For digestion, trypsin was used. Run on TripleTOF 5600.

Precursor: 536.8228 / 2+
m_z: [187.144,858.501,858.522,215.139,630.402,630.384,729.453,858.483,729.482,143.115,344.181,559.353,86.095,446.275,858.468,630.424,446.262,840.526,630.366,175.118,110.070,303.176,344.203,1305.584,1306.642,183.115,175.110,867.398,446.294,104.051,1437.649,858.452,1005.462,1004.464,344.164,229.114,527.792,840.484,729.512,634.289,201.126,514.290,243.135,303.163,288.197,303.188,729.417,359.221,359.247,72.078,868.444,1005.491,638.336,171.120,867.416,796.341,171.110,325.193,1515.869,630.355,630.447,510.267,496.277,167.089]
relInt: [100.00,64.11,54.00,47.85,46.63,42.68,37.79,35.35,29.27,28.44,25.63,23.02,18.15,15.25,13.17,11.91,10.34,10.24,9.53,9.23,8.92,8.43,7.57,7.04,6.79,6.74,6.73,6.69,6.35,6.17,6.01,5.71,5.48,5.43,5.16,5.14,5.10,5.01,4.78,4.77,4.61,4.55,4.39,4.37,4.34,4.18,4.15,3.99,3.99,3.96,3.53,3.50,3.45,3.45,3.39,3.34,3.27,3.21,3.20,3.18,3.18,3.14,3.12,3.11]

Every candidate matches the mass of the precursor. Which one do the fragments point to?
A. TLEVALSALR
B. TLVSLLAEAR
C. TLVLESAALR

A, that is, TLEVALSALR. Number of matched b and y ions: 10 for A, 3 for B and 4 for C.

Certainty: 0.99
Ion assignments: a2 = 187.144 | y8 = 858.501 | b2 = 215.139 | y6 = 630.402 | y7 = 729.453 | b3 = 344.181 | y5 = 559.353 | imm L/I = 86.095 | y4 = 446.275 | y1 = 175.118 | y8-H2O = 840.484 | b5 = 514.290 | internal LE = 243.135 | y3 = 359.247 | imm V = 72.078 | b5-H2O = 496.277